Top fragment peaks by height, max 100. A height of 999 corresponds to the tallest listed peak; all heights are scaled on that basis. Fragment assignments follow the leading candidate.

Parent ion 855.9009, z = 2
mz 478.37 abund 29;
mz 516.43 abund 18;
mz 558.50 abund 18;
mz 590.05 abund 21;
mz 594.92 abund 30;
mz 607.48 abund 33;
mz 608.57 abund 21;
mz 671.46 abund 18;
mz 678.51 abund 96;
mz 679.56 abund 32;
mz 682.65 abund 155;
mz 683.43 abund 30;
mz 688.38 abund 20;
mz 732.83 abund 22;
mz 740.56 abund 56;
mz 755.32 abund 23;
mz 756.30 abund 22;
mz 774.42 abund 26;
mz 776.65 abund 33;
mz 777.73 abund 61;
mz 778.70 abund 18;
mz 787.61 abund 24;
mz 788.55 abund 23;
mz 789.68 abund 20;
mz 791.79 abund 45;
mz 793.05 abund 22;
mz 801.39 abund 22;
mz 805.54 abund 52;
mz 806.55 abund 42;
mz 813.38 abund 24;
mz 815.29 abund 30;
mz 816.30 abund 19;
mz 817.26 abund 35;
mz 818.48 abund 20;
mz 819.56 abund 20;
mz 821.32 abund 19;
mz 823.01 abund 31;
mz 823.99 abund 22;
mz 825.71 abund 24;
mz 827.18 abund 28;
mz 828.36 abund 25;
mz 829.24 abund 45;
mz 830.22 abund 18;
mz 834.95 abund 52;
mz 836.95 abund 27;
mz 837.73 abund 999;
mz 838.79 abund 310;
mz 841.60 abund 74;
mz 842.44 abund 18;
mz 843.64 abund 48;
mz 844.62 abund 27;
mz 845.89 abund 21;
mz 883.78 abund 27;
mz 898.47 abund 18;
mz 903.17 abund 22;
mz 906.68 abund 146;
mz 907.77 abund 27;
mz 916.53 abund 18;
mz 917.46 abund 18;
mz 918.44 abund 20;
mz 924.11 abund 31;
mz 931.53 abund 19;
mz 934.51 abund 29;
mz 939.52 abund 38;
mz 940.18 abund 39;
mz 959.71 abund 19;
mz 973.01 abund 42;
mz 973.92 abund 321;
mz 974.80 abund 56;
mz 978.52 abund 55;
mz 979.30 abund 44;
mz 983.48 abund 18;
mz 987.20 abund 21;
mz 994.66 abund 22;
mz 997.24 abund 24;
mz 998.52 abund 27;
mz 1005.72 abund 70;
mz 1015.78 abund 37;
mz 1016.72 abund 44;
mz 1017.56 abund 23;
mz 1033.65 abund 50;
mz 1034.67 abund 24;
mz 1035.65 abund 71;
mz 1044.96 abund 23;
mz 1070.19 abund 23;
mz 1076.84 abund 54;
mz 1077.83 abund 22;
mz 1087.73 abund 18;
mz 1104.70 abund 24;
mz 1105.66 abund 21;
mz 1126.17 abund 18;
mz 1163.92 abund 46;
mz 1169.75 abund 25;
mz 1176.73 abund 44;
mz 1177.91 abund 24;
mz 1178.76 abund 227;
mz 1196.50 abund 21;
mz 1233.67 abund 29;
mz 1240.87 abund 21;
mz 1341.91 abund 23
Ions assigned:
y4+	478.37
y6+ +AE	678.51
y7+ +V	777.73
y8+ +E	906.68
y9+ +V	1005.72
y10+ +A	1076.84
b9+	805.54
b10+ +E	934.51
b11+ +V	1033.65
b12+ +A	1104.70
b13+ +E	1233.67
b10-H2O+	916.53
y6+ iso1	679.56
y7+ iso1	778.70
y8+ iso1	907.77
b11+ iso1	1034.67
y10+ iso1	1077.83
Candidate: DSSNGSSAVEVAEGFVR
Confidence: probable
Mods: none | Formula: C70H111N21O29 | Precursor mass error: +0.9 ppm | Matched intensity: 15% | Backbone bonds with an ion: 7 of 16 | Protein: DUF3700 domain-containing protein (SELMODRAFT_147956, D8RKU2) | Position in protein: 20-36 | Species: Selaginella moellendorffii | Neutral mass: 1709.787 Da | Order taken from the database: D1-S7, G14-R17

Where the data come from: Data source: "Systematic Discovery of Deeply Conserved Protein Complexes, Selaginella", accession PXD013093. The sample derives from Selaginella moellendorffii. Recorded for this sample: run type: fraction series; material: green tissue; extract: native protein extract, size exclusion chromatography; fraction: SEC fraction 06. Proteolytic enzyme: trypsin. Instrument for these spectra: Orbitrap Fusion Lumos. Fragments were measured at unit resolution, so match them within 0.5 m/z.